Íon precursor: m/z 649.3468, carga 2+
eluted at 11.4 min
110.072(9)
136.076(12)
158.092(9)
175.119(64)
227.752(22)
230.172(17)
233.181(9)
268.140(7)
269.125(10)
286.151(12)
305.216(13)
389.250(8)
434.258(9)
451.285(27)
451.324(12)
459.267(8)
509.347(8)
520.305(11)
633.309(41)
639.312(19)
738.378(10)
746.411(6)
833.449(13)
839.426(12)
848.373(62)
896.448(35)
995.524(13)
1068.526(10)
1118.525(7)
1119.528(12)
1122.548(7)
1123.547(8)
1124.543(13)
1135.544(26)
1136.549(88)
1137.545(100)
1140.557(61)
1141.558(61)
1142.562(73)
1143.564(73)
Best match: [+304.2071]-C[+57.0215]SSVTGVQR 99%
Calculated monoisotopic mass: 1296.6781 Da
Source protein: TBC1 domain family member 4 (TBC1D4, O60343)
Position in protein: 316-324
Protein's organism: Homo sapiens
Residues whose order the peaks leave open: none
Peak annotations:
- 158.092: y1-NH3
- 175.119: y1
- 286.151: y2-NH3
- 305.216: tag ion
- 459.267: y4
- 639.312: b3
- 738.378: b4
- 746.411: y7
- 833.449: y8
- 839.426: b5
- 896.448: b6
- 995.524: b7

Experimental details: Sample organism: Homo sapiens. The sample: material: cells. The protease used was trypsin. How were the ions fragmented? By HCD.